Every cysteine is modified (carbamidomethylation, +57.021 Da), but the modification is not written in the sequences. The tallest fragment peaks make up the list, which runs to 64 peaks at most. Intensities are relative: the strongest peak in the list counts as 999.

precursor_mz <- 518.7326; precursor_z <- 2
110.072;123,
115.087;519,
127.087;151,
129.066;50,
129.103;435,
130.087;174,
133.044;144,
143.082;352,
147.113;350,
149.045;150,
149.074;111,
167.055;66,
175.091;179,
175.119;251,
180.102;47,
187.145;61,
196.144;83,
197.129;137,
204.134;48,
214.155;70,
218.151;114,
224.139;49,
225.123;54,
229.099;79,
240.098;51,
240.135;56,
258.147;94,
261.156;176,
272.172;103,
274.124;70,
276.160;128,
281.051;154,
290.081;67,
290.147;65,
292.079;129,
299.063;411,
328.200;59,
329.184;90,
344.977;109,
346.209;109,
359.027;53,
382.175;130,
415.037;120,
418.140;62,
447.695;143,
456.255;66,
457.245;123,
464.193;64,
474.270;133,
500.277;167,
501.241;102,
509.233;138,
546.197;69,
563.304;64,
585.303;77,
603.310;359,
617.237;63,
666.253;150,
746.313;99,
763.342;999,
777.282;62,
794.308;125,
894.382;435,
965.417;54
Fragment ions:
147.113 y1+
218.151 y2+
346.209 y3+
474.270 y4+
603.310 y5+
763.342 y6+
382.175 y6++
894.382 y7+
447.695 y7++
965.417 y8+
143.082 b2+
274.124 b3+
129.103 y1-H2O+
130.087 y1-NH3+
328.200 y3-H2O+
329.184 y3-NH3+
456.255 y4-H2O+
457.245 y4-NH3+
585.303 y5-H2O+
746.313 y6-NH3+
115.087 a2+
290.081 internal CE
292.079 internal MC
418.140 internal CEQ
546.197 internal CEQQ
133.044 Imm-C(cam)
Match: AAMCEQQAK (confidence 99%)
Modifications: only the fixed ones; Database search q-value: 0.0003; Neutral mass: 1035.451 Da; Residues whose order the peaks leave open: none

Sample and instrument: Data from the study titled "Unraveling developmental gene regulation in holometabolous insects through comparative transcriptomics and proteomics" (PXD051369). The sample was taken from Bombyx mori. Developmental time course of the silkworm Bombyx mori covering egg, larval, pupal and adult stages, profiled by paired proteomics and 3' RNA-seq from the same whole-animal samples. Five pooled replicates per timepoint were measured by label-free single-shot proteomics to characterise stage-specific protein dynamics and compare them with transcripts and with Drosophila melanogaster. Sample details: material: whole animal; time: pupa, day 3 post-pupation; stage: pupa. The digest was prepared with trypsin. MS2 spectra: HCD, acquired on Orbitrap Exploris 480.